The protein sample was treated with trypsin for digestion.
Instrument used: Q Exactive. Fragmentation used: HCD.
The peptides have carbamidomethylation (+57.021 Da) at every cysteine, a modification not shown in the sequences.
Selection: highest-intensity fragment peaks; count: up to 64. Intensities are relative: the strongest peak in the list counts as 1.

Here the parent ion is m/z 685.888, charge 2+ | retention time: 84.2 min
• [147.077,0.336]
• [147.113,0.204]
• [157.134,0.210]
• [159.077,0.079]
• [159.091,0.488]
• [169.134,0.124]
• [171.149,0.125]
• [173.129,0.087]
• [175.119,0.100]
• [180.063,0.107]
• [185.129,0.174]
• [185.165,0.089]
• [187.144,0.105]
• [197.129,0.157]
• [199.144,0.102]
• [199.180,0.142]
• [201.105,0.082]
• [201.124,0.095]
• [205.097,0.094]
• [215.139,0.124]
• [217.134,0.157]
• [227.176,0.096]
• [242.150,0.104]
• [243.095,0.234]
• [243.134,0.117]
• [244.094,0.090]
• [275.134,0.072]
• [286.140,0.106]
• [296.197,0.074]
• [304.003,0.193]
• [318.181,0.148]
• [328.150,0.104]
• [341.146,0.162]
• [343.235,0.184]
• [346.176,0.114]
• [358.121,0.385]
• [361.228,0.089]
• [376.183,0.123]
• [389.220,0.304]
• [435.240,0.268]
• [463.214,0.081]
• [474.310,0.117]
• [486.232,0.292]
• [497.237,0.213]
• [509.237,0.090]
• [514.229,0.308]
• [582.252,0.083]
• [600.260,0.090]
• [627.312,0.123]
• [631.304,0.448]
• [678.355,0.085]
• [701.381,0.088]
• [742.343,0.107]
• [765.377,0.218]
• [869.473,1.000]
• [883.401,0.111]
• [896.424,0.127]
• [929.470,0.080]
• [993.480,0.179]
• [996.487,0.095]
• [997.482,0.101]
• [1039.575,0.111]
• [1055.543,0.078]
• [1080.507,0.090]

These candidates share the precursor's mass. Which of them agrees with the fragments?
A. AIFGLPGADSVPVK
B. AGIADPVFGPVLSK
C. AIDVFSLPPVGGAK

Answer: A
The number of matched b and y ions is 8 for A, 2 for B and 3 for C.

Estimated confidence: 99%
Peak identities: {"y1": 147.113, "y3": 343.235, "y9": 869.473, "y9++": 435.240, "y11": 1039.575, "b2": 185.129, "b4": 389.220, "b10": 929.470, "a2": 157.134, "internal GAD": 244.094, "internal VPV": 296.197, "internal IFG": 318.181, "internal PGAD": 341.146}